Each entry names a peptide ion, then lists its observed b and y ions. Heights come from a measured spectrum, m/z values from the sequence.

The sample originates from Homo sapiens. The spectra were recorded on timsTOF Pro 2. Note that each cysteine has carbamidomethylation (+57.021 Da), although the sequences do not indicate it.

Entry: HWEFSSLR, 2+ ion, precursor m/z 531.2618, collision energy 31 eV
[453.188,77] = b3
[462.267,449] = y4
[609.336,190] = y5
[738.378,653] = y6
[774.321,747] = b6
[924.457,999] = y7

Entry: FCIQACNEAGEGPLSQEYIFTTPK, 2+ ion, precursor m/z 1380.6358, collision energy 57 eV
[244.166,758] = y2
[308.106,999] = b2
[446.261,994] = y4
[549.249,653] = b4
[593.329,615] = y5
[620.286,461] = b5
[706.413,648] = y6
[780.317,384] = b6
[998.519,521] = y8
[1023.402,236] = b8
[1213.610,230] = y10
[1280.503,203] = b11
[1423.747,126] = y12
[1480.768,203] = y13
[1547.662,642] = b14

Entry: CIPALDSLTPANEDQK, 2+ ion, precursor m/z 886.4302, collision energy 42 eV
[274.122,137] = b2
[275.171,207] = y2
[371.175,128] = b3
[390.198,283] = y3
[442.212,226] = b4
[519.241,148] = y4
[555.296,292] = b5
[633.284,139] = y5
[670.323,178] = b6
[704.321,61] = y6
[757.355,305] = b7
[801.374,999] = y7
[870.439,93] = b8
[902.421,748] = y8
[971.487,319] = b9
[1015.505,219] = y9
[1102.537,207] = y10
[1217.564,410] = y11
[1330.649,176] = y12
[1382.662,91] = b13
[1401.686,96] = y13
[1498.738,123] = y14

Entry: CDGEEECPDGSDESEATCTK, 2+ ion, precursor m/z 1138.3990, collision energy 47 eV
[462.129,484] = b4
[580.276,560] = y5
[591.172,325] = b5
[709.319,999] = y6
[720.214,229] = b6
[1040.420,318] = y9

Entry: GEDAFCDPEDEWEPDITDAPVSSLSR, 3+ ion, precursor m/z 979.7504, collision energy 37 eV
[373.135,398] = b4
[408.732,690] = y8^2+
[516.770,773] = y10^2+
[573.312,779] = y11^2+
[679.352,565] = y13^2+
[743.873,731] = y14^2+
[745.420,845] = y7
[795.261,583] = b7
[816.457,969] = y8
[892.314,345] = b8
[931.484,547] = y9
[1023.469,999] = y18^2+
[1032.532,196] = y10
[1136.384,535] = b10
[1145.616,214] = y11
[1357.696,535] = y13
[1451.506,452] = b12

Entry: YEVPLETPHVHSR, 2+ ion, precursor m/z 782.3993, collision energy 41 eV
[293.113,531] = b2
[392.182,645] = b3
[489.234,999] = b4
[602.318,468] = b5
[732.390,904] = y6
[833.438,873] = y7
[962.480,411] = y8
[1075.564,923] = y9
[1172.617,929] = y10
[1271.686,221] = y11

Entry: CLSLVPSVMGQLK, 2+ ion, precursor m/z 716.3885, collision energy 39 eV
[260.197,899] = y2
[361.154,313] = b3
[445.277,603] = y4
[474.238,762] = b4
[762.418,745] = y7
[859.471,686] = y8
[958.539,692] = y9
[1044.522,266] = b10
[1158.655,230] = y11
[1172.580,278] = b11
[1285.664,999] = b12

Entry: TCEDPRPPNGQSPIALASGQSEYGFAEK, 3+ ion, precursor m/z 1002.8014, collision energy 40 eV
[391.128,999] = b3
[494.261,811] = y4
[506.155,644] = b4
[693.830,503] = y13^2+
[759.309,60] = b6
[1058.479,329] = y9
[1115.500,436] = y10
[1202.532,148] = y11
[1273.570,791] = y12

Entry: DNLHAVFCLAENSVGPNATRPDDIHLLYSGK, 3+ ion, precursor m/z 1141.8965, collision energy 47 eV
[480.220,333] = b4
[551.257,381] = b5
[567.314,521] = y5
[650.326,612] = b6
[707.378,999] = y12^2+
[898.968,392] = y16^2+
[1141.546,242] = b10
[1142.072,473] = y21^2+
[1234.132,48] = y23^2+
[1387.682,494] = y25^2+
[1472.735,542] = y27^2+

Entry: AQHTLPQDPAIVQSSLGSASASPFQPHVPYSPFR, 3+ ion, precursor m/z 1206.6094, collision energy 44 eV
[337.162,999] = b3
[438.210,821] = b4
[551.294,860] = b5
[648.346,633] = b6
[766.388,722] = y6
[776.405,198] = b7
[1099.568,870] = y9
[1172.606,583] = b11
[1534.267,396] = y29^2+